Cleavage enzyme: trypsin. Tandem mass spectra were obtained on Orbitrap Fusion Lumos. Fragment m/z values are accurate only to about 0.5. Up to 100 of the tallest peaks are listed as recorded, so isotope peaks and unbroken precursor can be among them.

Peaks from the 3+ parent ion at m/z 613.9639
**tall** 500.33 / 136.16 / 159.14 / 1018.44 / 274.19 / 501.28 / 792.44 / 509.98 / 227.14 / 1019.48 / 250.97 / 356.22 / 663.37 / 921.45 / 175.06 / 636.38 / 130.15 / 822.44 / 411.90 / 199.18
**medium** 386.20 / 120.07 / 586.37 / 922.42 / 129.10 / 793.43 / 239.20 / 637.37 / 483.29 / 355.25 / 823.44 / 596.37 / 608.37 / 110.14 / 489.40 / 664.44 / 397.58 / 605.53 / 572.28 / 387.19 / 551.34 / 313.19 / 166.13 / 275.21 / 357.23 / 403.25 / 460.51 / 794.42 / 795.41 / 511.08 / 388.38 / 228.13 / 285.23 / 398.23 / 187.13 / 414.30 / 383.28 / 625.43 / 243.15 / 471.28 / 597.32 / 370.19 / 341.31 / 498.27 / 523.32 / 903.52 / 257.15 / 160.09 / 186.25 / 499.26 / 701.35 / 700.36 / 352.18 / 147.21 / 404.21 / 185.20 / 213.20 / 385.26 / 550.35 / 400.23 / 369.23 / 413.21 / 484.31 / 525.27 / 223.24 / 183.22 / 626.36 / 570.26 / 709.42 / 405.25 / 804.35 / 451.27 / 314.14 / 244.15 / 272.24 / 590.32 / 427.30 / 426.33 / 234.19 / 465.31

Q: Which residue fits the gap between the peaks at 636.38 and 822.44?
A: Difference 186.06, in line with tryptophan (W) (residue mass 186.08).

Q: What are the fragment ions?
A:
y1 175.06
y2 274.19
y3 403.25
y4 500.33
y5 663.37
y6 792.44
y7 921.45
y8 1018.44
y8++ 509.98
b3 352.18
b5 636.38
b6 822.44
b6++ 411.90
b7++ 460.51
y2-NH3 257.15
y3-H2O 385.26
y3-NH3 386.20
y4-NH3 483.29
b4-H2O 471.28
immonium H 110.14
immonium F 120.07
immonium Y 136.16
immonium W 159.14
y5 13C 664.44
y6 13C 793.43
b6 13C 823.44
y7 13C 922.42
y8 13C 1019.48

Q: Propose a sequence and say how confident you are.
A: LHTHFWPEEYPEVR (confidence 0.99)

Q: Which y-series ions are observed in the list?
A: y1, y2, y3, y4, y5, y6, y7 and y8.

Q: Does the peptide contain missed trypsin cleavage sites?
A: There are none.

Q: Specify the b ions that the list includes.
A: b3, b5, b6 and b7.

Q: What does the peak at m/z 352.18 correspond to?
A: At m/z 352.18 the ion is b3, which denotes the first 3 residues (LHT), charge 1+.